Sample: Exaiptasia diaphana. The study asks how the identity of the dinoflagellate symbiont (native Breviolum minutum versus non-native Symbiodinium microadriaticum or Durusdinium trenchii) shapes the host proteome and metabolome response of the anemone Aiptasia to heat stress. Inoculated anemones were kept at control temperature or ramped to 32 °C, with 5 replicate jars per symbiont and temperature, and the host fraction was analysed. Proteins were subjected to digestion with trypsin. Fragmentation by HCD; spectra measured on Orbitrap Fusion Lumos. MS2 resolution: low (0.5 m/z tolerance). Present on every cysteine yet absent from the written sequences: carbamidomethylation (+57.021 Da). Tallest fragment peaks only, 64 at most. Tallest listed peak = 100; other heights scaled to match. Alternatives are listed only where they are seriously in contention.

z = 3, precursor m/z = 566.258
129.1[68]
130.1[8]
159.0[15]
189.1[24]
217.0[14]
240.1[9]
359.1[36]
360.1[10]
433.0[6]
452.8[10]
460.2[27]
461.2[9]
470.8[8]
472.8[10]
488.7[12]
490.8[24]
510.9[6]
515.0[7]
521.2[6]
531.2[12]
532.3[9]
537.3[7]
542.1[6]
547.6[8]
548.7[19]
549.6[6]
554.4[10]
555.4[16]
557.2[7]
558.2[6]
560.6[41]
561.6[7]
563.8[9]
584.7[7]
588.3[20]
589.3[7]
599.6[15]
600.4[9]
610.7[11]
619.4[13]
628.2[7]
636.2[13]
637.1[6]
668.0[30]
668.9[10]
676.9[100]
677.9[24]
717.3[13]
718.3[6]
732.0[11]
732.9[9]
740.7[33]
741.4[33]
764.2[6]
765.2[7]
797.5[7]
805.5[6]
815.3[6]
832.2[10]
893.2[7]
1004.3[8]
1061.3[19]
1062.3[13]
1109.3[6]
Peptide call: SEKPGHGGDDEQTPSR 99%
Chemical formula: C67H105N23O29
Share of listed intensity explained: 56%
Bonds covered: 12 of 15
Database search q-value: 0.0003
Neutral mass: 1695.752 Da
Residues the ladder does not order: G8-D9, P14-R16
Fragment ions:
| m/z | ion |
|---|---|
| 359.1 | y3 |
| 460.2 | y4 |
| 588.3 | y5 |
| 717.3 | y6 |
| 832.2 | y7 |
| 1004.3 | y9 |
| 1061.3 | y10 |
| 531.2 | y10(2+) |
| 599.6 | y11(2+) |
| 628.2 | y12(2+) |
| 676.9 | y13(2+) |
| 740.7 | y14(2+) |
| 805.5 | y15(2+) |
| 537.3 | y15(3+) |
| 217.0 | b2 |
| 636.2 | b6 |
| 433.0 | b9(2+) |
| 490.8 | b10(2+) |
| 1109.3 | b11 |
| 555.4 | b11(2+) |
| 815.3 | y7-NH3 |
| 189.1 | a2 |
| 610.7 | b12-NH3(2+) or b12-H2O(2+) |
| 619.4 | b12(2+) or y12-H2O(2+) |
| 560.6 | p-H2O(3+) |
| 360.1 | y3+i |
| 461.2 | y4+i |
| 589.3 | y5+i |
| 637.1 | b6+i |
| 1062.3 | y10+i |